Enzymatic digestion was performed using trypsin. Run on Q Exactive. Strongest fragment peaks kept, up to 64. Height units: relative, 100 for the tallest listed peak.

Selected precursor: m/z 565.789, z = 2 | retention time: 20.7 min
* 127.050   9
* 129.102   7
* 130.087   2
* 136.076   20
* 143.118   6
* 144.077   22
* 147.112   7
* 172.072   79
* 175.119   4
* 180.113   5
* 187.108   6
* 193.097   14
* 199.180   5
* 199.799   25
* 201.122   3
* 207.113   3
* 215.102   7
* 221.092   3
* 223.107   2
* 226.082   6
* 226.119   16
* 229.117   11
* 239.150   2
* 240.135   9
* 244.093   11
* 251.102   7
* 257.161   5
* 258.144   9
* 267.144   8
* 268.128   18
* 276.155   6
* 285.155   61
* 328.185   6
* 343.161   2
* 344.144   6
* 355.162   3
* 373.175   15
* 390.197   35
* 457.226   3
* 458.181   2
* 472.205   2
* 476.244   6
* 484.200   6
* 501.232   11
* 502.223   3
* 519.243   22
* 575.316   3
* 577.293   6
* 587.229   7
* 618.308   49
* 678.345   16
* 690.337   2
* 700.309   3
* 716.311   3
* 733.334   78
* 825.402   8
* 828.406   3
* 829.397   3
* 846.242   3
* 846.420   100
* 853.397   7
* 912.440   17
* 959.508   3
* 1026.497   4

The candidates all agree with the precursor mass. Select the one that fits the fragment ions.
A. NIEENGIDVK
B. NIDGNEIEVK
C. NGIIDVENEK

C, peptide NGIIDVENEK.

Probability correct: 0.99
Annotation:
m/z 129.10: y1-18
m/z 130.09: y1-17
m/z 144.08: a2
m/z 147.11: y1
m/z 172.07: b2
m/z 187.11: internal-DV-28
m/z 201.12: internal-ID-28
m/z 215.10: internal-DV
m/z 226.08: internal-EN-18
m/z 229.12: internal-ID
m/z 244.09: internal-EN
m/z 257.16: a3
m/z 258.14: y2-18
m/z 267.14: b3-18
m/z 268.13: b3-17
m/z 276.16: y2
m/z 285.16: b3
m/z 328.19: internal-IDV
m/z 343.16: internal-VEN
m/z 344.14: internal-DVE
m/z 373.18: y3-17
m/z 390.20: y3
m/z 457.23: internal-IDVE
m/z 472.21: internal-VENE
m/z 501.23: y4-18
m/z 519.24: y4
m/z 618.31: y5
m/z 716.31: y6-17
m/z 733.33: y6
m/z 828.41: y7-18
m/z 829.40: y7-17
m/z 846.42: y7
m/z 959.51: y8
Probable second peptide in the scan: GYSFTTTAER [z=2] - y1 175.12, b2 221.09, y4 476.24, y5 577.29, y6 678.35, y8 912.44